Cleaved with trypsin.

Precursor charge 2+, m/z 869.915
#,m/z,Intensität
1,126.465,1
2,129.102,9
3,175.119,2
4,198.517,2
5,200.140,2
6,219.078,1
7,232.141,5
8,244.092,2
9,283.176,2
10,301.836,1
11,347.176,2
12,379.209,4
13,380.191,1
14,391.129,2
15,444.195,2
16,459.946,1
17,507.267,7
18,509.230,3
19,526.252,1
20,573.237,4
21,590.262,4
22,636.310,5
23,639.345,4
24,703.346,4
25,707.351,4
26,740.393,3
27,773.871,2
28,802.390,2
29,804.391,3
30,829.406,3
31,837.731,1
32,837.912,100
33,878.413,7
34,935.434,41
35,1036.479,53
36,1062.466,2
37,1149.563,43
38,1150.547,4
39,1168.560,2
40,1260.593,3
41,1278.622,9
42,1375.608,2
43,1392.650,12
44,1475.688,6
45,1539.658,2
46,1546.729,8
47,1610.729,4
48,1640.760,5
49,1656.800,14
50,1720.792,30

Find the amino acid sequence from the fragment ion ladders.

Converting the precursor at m/z 869.915 (2+) to neutral mass gives 1737.815 Da.

Series: y; read from: C-terminus; start: water plus a proton (19.018):
y1 175.119: +156.101 = R
y2 232.141: +57.022 = G
y3 379.209: +147.068 = F
y4 507.267: +128.058 = Q
y5 636.310: +129.043 = E
y6 707.351: +71.041 = A
y8 878.413: +171.062 = a gap, perhaps G + N
y9 935.434: +57.021 = G
y10 1036.479: +101.045 = T
y11 1149.563: +113.084 = L/I
y12 1278.622: +129.059 = E
y13 1392.650: +114.028 = N
y15 1610.729: +218.079 = a gap, perhaps A + M(+15.99), or M + S
The gap from the last y ion to the whole peptide (MH+) is 128.09, which corresponds to K

Reading from the N-terminal end, the b series starts at a proton (1.007):
b2 200.140: +199.133 = a gap, perhaps A + K
b3 347.176: +147.036 = M(+15.99)
b5 590.262: +243.086 = a gap, perhaps D + Q, or E + N, or G + W
b6 703.346: +113.084 = L/I
b7 804.391: +101.045 = T

From b 200.140, y 1610.729 and the neutral mass: 71.04 = A

These singly charged ions give only part of the sequence: KAM(ox)NELTG<171.062>AEQFGR. L stands for leucine or isoleucine, which have the same mass.

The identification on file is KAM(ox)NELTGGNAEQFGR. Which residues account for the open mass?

171.062 Da is GN, whose residues add up to 171.064.
Whole peptide: calculated 1737.810 Da, measured 1737.815.

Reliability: 99%
Fragment assignments: 837.91 (precursor-CH4SO 2+), 1036.48 (y10), 1149.56 (y11), 935.43 (y9), 1392.65 (y13), 1278.62 (y12), 1546.73 (y15-CH4SO), 507.27 (y4), 878.41 (y8), 1475.69 (y14-CH4SO), 232.14 (y2), 636.31 (y5), 707.35 (y6), 590.26 (b5), 573.24 (b5-NH3), 379.21 (y3), 639.35 (b6-CH4SO), 703.35 (b6), 1610.73 (y15), 1260.59 (y12-H2O), 740.39 (b7-CH4SO), 804.39 (b7), 200.14 (b2), 391.13 (int. M(ox)NE), 283.18 (b3-CH4SO), 347.18 (b3), 244.09 (int. NE), 1375.61 (y13-NH3), 1168.56 (b12-CH4SO), 175.12 (y1), 444.20 (b4-NH3), 219.08 (int. AM(ox))